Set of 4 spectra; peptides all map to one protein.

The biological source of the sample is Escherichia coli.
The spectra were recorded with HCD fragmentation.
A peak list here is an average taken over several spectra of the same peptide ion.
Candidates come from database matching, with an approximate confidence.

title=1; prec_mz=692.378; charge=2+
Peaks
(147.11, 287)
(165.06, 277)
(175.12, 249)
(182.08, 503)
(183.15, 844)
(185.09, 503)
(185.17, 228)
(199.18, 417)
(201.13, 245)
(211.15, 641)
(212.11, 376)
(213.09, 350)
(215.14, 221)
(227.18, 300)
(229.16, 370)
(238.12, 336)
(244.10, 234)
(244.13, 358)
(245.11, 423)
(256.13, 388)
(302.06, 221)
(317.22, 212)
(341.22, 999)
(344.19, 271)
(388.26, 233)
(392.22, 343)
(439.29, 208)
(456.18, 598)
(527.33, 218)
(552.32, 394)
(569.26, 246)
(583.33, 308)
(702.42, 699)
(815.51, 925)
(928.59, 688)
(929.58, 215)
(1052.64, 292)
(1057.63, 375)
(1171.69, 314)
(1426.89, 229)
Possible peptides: {"DPNELLNSLAAVK": "almost certain"}
Annotation: 147.11 -> y(1); 317.22 -> y(3); 388.26 -> y(4); 702.42 -> y(7); 815.51 -> y(8); 928.59 -> y(9); 1057.63 -> y(10); 1171.69 -> y(11); 213.09 -> b(2); 456.18 -> b(4); 569.26 -> b(5); 229.16 -> y(2)-NH3; 185.09 -> a(2); 341.22 -> internal-LLN; 929.58 -> y(9) 13C

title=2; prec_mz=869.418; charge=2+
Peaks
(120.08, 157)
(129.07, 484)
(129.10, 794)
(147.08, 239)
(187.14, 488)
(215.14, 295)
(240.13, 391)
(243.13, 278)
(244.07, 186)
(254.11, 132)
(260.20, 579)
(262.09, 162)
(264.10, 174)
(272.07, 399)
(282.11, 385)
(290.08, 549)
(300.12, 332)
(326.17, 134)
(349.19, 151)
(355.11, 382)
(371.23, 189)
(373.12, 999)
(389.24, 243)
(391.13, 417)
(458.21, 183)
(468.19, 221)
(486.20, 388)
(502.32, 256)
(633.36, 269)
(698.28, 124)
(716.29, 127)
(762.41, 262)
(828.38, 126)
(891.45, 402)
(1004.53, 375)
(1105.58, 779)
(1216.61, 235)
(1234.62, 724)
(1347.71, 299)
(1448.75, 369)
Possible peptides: {"EC(+57.02)TLETLEEMLEKL": "almost certain"}
Annotation: 260.20 -> y(2); 389.24 -> y(3); 502.32 -> y(4); 633.36 -> y(5); 762.41 -> y(6); 891.45 -> y(7); 1004.53 -> y(8); 1105.58 -> y(9); 1234.62 -> y(10); 1347.71 -> y(11); 1448.75 -> y(12); 290.08 -> b(2); 391.13 -> b(3); 371.23 -> y(3)-H2O; 1216.61 -> y(10)-H2O; 272.07 -> b(2)-H2O; 373.12 -> b(3)-H2O; 486.20 -> b(4)-H2O; 716.29 -> b(6)-H2O; 262.09 -> a(2); 187.14 -> internal-TL-CO; 215.14 -> internal-TL; 243.13 -> internal-LE

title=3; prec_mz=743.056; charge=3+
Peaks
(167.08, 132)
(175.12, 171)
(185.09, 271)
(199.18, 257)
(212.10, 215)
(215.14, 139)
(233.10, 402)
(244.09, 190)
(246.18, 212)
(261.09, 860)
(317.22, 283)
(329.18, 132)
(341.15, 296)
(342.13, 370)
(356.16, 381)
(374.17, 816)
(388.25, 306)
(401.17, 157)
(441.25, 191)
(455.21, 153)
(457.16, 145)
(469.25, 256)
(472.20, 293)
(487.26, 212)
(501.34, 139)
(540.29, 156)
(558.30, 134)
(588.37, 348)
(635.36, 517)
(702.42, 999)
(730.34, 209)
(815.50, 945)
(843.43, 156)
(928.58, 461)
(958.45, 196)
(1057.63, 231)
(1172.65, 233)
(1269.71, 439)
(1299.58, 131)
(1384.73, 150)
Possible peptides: {"EMLIADGIDPN(+0.98)ELLNSLAAVK": "almost certain"}
Annotation: 246.18 -> y(2); 317.22 -> y(3); 388.25 -> y(4); 501.34 -> y(5); 588.37 -> y(6); 702.42 -> y(7); 815.50 -> y(8); 928.58 -> y(9); 1057.63 -> y(10); 1172.65 -> y(11); 1269.71 -> y(12); 635.36 -> y(12) 2+; 1384.73 -> y(13); 261.09 -> b(2); 374.17 -> b(3); 487.26 -> b(4); 558.30 -> b(5); 730.34 -> b(7); 843.43 -> b(8); 958.45 -> b(9); 1299.58 -> b(12); 356.16 -> b(3)-H2O; 469.25 -> b(4)-H2O; 540.29 -> b(5)-H2O; 233.10 -> a(2); 244.09 -> internal-ADG; 342.13 -> internal-PN(+0.98)E; 401.17 -> internal-DGID; 455.21 -> internal-PN(+0.98)EL; 457.16 -> internal-DPN(+0.98)E

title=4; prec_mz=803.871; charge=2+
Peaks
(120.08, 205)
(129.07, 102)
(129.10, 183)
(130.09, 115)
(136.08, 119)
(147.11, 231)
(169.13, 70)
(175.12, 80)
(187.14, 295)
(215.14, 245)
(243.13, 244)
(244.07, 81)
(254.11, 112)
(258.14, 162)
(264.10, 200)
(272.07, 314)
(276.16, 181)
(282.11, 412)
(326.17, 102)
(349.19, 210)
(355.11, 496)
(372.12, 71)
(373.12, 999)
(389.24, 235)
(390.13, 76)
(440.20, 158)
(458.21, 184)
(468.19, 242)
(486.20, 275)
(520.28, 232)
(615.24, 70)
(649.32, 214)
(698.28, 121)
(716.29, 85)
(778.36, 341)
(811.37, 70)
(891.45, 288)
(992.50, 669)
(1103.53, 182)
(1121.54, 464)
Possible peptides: {"E(-18.01)C(+57.02)TLETLEEMLEK": "almost certain"}
Annotation: 147.11 -> y(1); 276.16 -> y(2); 389.24 -> y(3); 520.28 -> y(4); 649.32 -> y(5); 778.36 -> y(6); 891.45 -> y(7); 992.50 -> y(8); 1121.54 -> y(9); 272.07 -> b(2); 373.12 -> b(3); 486.20 -> b(4); 615.24 -> b(5); 716.29 -> b(6); 129.10 -> y(1)-H2O; 130.09 -> y(1)-NH3; 258.14 -> y(2)-H2O; 1103.53 -> y(9)-H2O; 355.11 -> b(3)-H2O; 468.19 -> b(4)-H2O; 698.28 -> b(6)-H2O; 811.37 -> b(7)-H2O; 244.07 -> a(2); 458.21 -> a(4); 187.14 -> internal-TL-CO; 215.14 -> internal-TL; 243.13 -> internal-LE; 372.12 -> internal-EEM-H2O; 390.13 -> internal-EEM

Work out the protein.
DNA-binding protein H-NS (hns, P0ACF8).

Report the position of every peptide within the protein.
ECTLETLEEMLEK (20-32), ECTLETLEEMLEKL (20-33), EMLIADGIDPNELLNSLAAVK (63-83), DPNELLNSLAAVK (71-83).

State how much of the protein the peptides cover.
Covered: 35 of 137 residues = 26%.